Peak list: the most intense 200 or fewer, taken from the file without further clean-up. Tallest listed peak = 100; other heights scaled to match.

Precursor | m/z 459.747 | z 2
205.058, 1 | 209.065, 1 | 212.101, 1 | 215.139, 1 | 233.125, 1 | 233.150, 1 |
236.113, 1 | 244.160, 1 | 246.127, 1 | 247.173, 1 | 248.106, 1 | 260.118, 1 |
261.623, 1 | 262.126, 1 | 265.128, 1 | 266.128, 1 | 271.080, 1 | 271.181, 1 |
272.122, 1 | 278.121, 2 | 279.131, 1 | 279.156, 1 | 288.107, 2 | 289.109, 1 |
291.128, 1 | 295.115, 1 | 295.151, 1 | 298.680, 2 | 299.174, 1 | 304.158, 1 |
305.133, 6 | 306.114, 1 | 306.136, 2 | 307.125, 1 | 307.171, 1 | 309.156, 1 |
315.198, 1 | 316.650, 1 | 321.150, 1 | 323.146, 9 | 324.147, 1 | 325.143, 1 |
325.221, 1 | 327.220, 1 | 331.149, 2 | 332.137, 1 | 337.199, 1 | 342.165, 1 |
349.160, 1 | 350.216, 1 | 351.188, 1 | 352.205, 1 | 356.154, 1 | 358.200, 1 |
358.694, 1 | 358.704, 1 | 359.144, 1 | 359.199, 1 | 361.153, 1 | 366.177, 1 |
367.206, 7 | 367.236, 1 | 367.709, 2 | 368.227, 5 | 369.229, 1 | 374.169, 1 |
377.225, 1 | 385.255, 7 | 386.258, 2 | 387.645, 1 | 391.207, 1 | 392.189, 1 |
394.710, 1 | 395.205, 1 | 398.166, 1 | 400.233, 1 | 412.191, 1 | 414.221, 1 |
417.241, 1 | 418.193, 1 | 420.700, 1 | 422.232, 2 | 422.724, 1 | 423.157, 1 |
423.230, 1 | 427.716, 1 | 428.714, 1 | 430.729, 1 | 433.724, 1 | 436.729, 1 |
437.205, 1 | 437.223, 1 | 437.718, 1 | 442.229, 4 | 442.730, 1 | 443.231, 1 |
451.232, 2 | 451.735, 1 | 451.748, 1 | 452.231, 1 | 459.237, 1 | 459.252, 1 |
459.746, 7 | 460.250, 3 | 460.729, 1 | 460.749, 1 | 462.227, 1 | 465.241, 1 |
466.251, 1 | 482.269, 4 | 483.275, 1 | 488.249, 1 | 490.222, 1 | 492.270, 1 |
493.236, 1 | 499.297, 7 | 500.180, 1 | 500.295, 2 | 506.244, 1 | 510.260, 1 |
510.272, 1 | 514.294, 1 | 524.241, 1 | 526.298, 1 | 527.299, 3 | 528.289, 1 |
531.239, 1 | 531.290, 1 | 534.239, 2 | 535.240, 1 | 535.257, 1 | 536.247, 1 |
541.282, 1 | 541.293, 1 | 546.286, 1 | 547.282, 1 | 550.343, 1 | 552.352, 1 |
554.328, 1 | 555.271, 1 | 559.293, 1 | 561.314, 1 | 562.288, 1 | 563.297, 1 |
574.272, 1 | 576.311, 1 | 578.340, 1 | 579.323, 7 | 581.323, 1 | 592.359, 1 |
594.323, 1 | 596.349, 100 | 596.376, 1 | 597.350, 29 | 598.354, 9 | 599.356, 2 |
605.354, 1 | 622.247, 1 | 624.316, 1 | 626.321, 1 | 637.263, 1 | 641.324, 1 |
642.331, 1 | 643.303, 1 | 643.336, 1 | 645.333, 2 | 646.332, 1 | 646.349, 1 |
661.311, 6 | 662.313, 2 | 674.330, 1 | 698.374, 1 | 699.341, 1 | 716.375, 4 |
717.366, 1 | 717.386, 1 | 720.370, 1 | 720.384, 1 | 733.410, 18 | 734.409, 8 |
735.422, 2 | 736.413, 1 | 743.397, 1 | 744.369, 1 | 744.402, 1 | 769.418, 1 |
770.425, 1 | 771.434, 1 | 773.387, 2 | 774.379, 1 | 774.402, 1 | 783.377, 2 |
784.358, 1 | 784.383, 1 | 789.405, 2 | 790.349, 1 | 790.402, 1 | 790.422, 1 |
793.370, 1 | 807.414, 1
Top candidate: GQHPNPLR - secure, 98%
Mods: none | Formula: C39H63N15O11 | Observed mass: 917.479 Da | Residues the ladder does not order: G1-Q2, P6-L7
Peak annotations: 385.255 -> y3; 499.297 -> y4; 596.349 -> y5; 298.680 -> y5^2; 733.410 -> y6; 367.206 -> y6^2; 323.146 -> b3; 534.239 -> b5; 744.369 -> b7; 368.227 -> y3-17; 482.269 -> y4-17; 579.323 -> y5-17; 716.375 -> y6-17; 358.694 -> y6-17^2; 422.724 -> y7-17^2; 305.133 -> b3-18; 306.114 -> b3-17; 295.151 -> a3; 506.244 -> a5; 451.232 -> p-17^2; 459.746 -> p^2; 212.101 -> int PN; 309.156 -> int PNP; 349.160 -> int HPN; 306.136 -> b3-18 M+1; 324.147 -> b3 M+1; 367.709 -> y6^2 M+1; 369.229 -> y3-17 M+1; 386.258 -> y3 M+1; 451.735 -> p-17^2 M+1; 460.250 -> p^2 M+1; 460.749 -> p^2 M+2; 483.275 -> y4-17 M+1; 500.295 -> y4 M+1; 535.240 -> b5 M+1; 536.247 -> b5 M+2; 597.350 -> y5 M+1; 598.354 -> y5 M+2; 599.356 -> y5 M+3; 734.409 -> y6 M+1
Probably mixed in: FKDPNAPK (2+, m/z 458.75): 488.249 -> b4; 526.298 -> y5; 641.324 -> y6; 769.418 -> y7

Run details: The sample originates from Homo sapiens. Conditions of this sample: material: esophagogastric junction tissue. Proteins were subjected to digestion with trypsin. Measured on autoflex.